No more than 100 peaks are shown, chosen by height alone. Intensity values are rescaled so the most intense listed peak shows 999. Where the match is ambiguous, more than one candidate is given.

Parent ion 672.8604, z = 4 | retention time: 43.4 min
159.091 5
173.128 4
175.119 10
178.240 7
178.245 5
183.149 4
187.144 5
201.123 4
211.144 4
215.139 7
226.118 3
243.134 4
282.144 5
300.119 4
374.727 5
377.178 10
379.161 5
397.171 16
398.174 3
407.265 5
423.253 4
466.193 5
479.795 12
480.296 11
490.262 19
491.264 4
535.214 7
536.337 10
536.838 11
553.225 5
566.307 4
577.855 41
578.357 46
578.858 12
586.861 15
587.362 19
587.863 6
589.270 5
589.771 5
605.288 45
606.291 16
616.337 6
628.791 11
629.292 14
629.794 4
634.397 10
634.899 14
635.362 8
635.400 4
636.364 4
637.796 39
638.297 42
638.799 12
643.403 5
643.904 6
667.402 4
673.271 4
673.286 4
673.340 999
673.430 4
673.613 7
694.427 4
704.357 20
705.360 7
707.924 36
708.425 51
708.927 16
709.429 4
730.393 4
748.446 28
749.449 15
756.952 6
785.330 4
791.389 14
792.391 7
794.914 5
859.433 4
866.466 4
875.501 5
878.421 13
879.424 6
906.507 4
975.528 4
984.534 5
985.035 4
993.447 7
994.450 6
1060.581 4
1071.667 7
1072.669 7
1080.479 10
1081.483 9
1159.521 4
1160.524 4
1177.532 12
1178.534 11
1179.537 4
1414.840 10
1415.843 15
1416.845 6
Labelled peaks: 175.119 [y_1+ +R], 377.178 [y_3+ +SD], 490.262 [y_4+ +L], 605.288 [y_5+ +D], 704.357 [y_6+ +V], 791.389 [y_7+ +S], 878.421 [y_8+ +S], 993.447 [y_9+ +D], 1080.479 [y_10+ +S], 1177.532 [y_11+ +P], 589.270 [y_11++], 637.796 [y_12++ +P], 635.362 [b_5+], 748.446 [b_6+ +L], 374.727 [b_6++], 423.253 [b_7++ +P], 479.795 [b_8++ +L], 1071.667 [b_9+ +L], 536.337 [b_9++], 586.861 [b_10++ +T], 643.403 [b_11++ +I], 1414.840 [b_12+ +E], 707.924 [b_12++], 1159.521 [y_11-H2O+], 628.791 [y_12-H2O++], 577.855 [b_10-H2O++], 634.397 [b_11-H2O++], 173.128 [internal LS-CO], 183.149 [internal LP-CO], 187.144 [internal LT-CO], 201.123 [internal LS], 211.144 [internal LP], 215.139 [internal LT], 243.134 [internal IE], 282.144 [internal PPS], 300.119 [internal PSD], 397.171 [internal PPSD], 667.402 [internal PLLTIE], 398.174 [internal PPSD iso1], 480.296 [b_8++ iso1], 491.264 [y_4+ iso1], 536.838 [b_9++ iso1], 578.357 [b_10-H2O++ iso1], 578.858 [b_10-H2O++ iso2], 587.362 [b_10++ iso1], 587.863 [b_10++ iso2], 589.771 [y_11++ iso1], 606.291 [y_5+ iso1], 629.292 [y_12-H2O++ iso1], 629.794 [y_12-H2O++ iso2], 634.899 [b_11-H2O++ iso1], 635.400 [b_11-H2O++ iso2], 636.364 [b_5+ iso1], 638.297 [y_12++ iso1], 638.799 [y_12++ iso2], 643.904 [b_11++ iso1], 705.360 [y_6+ iso1], 708.425 [b_12++ iso1], 708.927 [b_12++ iso2], 709.429 [b_12++ iso3], 749.449 [b_6+ iso1], 792.391 [y_7+ iso1], 879.424 [y_8+ iso1], 994.450 [y_9+ iso1], 1072.669 [b_9+ iso1], 1081.483 [y_10+ iso1], 1160.524 [y_11-H2O+ iso1], 1178.534 [y_11+ iso1], 1179.537 [y_11+ iso2], 1415.843 [b_12+ iso1], 1416.845 [b_12+ iso2]
Putative peptide: LRVEHLPLLTIEPPSDSSVDLSDR, probability 99%
Modified residues: none; Elemental formula: C117H194N32O40; Calculated monoisotopic mass: 2687.4130 Da; Error: -0.2 ppm; Intensity explained: 43%; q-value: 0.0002; Source protein: IQ motif and SEC7 domain-containing protein 1 (IQSEC1, Q6DN90); Location: 372-395; Taxon: Homo sapiens; Measured neutral mass: 2687.412 Da

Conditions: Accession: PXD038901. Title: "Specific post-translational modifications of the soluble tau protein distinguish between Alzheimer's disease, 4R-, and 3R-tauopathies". The material is from Homo sapiens. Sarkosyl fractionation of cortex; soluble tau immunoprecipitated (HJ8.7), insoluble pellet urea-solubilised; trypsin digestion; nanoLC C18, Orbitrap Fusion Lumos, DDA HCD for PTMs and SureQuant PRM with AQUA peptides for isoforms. Sample conditions: material: post mortem brain cortex. The proteins underwent trypsin digestion. MS/MS on Orbitrap Fusion Lumos, fragmentation by HCD.